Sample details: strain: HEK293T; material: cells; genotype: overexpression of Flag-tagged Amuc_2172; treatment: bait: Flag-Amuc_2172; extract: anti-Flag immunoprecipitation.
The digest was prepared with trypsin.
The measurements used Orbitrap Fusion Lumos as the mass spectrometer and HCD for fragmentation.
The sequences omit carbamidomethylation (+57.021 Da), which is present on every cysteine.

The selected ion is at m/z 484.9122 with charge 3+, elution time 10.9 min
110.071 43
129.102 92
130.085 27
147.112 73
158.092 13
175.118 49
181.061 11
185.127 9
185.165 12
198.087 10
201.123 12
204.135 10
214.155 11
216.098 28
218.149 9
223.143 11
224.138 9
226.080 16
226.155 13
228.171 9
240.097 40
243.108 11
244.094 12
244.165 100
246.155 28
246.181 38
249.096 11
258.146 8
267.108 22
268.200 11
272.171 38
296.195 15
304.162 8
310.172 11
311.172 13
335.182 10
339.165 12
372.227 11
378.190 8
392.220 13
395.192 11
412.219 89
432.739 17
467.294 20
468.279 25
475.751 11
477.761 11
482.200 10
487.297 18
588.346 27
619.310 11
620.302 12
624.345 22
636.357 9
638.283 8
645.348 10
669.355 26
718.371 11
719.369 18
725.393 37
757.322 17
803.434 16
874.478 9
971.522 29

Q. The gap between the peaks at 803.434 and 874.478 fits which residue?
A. Gap: 71.044 | Match: alanine (A) | Residue mass: 71.037

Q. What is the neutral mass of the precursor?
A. Neutral mass: 1451.715 Da; formula: (m/z − 1.00728) × 3.

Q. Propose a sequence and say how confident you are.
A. {"SQEHPASQTSKPR": "99%"}

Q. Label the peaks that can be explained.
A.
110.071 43 immonium H
129.102 92 unknown
130.085 27 unknown
147.112 73 unknown
158.092 13 y1-NH3
175.118 49 y1
181.061 11 unknown
185.127 9 unknown
185.165 12 unknown
198.087 10 b2-H2O
201.123 12 unknown
204.135 10 unknown
214.155 11 unknown
216.098 28 b2
218.149 9 unknown
223.143 11 unknown
224.138 9 unknown
226.080 16 unknown
226.155 13 unknown
228.171 9 unknown
240.097 40 unknown
243.108 11 unknown
244.094 12 unknown
244.165 100 unknown
246.155 28 unknown
246.181 38 unknown
249.096 11 unknown
258.146 8 unknown
267.108 22 unknown
268.200 11 unknown
272.171 38 y2
296.195 15 unknown
304.162 8 unknown
310.172 11 unknown
311.172 13 unknown
335.182 10 unknown
339.165 12 unknown
372.227 11 unknown
378.190 8 unknown
392.220 13 unknown
395.192 11 unknown
412.219 89 unknown
432.739 17 unknown
467.294 20 unknown
468.279 25 unknown
475.751 11 unknown
477.761 11 unknown
482.200 10 b4
487.297 18 y4
588.346 27 y5
619.310 11 y11^2+
620.302 12 unknown
624.345 22 unknown
636.357 9 unknown
638.283 8 unknown
645.348 10 unknown
669.355 26 unknown
718.371 11 unknown
719.369 18 unknown
725.393 37 unknown
757.322 17 unknown
803.434 16 y7
874.478 9 y8
971.522 29 y9

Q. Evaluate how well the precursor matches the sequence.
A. A theoretical m/z of 484.9112 puts the error at +2.1 ppm.

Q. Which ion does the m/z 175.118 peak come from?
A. m/z 175.118 corresponds to y1, i.e. the last residue (R), charge 1+.

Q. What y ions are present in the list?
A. y1, y2, y4, y5, y7, y8, y9 and y11.